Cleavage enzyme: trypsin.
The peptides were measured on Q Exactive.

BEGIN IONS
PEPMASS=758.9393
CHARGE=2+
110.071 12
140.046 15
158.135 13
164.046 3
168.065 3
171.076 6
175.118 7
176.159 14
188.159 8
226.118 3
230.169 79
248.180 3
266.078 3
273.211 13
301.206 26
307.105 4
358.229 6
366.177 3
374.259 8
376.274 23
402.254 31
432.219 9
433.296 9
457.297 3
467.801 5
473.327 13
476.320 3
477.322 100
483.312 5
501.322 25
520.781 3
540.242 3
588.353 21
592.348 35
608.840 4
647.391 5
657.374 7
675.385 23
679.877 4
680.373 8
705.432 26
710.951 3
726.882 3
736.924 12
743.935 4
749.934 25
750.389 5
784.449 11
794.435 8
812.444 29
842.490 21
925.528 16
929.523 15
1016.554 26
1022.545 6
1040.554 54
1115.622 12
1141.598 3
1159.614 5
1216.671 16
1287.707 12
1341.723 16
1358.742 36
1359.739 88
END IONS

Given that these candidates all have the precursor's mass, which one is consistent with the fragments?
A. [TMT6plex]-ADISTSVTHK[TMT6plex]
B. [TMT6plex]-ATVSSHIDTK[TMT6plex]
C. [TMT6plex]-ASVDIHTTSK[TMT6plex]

B, that is, [TMT6plex]-ATVSSHIDTK[TMT6plex]. Totals of matched b and y ions: 5 for A, 20 for B and 5 for C.

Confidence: high, 99%
Peaks accounted for:
376.27 → y1
477.32 → y2
592.35 → y3
705.43 → y4
842.49 → y5
929.52 → y6
1016.55 → y7
1115.62 → y8
1216.67 → y9
608.84 → y9^2
301.21 → b1
402.25 → b2
501.32 → b3
588.35 → b4
675.39 → b5
812.44 → b6
925.53 → b7
1040.55 → b8
520.78 → b8^2
1141.60 → b9
483.31 → b3-18
657.37 → b5-18
794.44 → b6-18
1022.55 → b8-18
273.21 → a1
374.26 → a2
473.33 → a3
647.39 → a5
784.45 → a6
749.93 → p-18^2
366.18 → int(HID)
110.07 → imm(H)
230.17 → cleaved tag